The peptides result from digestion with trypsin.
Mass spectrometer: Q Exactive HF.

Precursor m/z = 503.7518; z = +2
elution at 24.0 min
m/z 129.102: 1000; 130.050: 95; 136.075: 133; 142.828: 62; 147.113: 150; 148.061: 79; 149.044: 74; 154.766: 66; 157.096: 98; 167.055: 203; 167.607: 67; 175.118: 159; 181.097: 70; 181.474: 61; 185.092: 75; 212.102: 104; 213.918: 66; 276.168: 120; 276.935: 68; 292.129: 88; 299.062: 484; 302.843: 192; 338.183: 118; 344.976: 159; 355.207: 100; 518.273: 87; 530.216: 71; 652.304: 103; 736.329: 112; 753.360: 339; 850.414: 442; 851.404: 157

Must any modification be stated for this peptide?
No.

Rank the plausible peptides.
1) GVPTRYQGE (very high)

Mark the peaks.
148.06 is y1, 652.30 is y5, 753.36 is y6, 850.41 is y7, 157.10 is b2, 130.05 is y1-18, 736.33 is y6-17, 129.10 is a2, 292.13 is int YQ, 355.21 is int PTR, 518.27 is int PTRY, 136.08 is imm(Y)

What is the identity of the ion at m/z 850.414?
It is y7 at m/z 850.414: the last 7 residues (PTRYQGE), charge 1+.

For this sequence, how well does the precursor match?
That is an error of +1.1 ppm, since the calculated m/z is 503.7513.

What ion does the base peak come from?
At m/z 129.102: a2, corresponding to the first 2 residues (GV), charge 1+, minus CO.

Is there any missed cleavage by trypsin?
Missed sites: 1, after R5.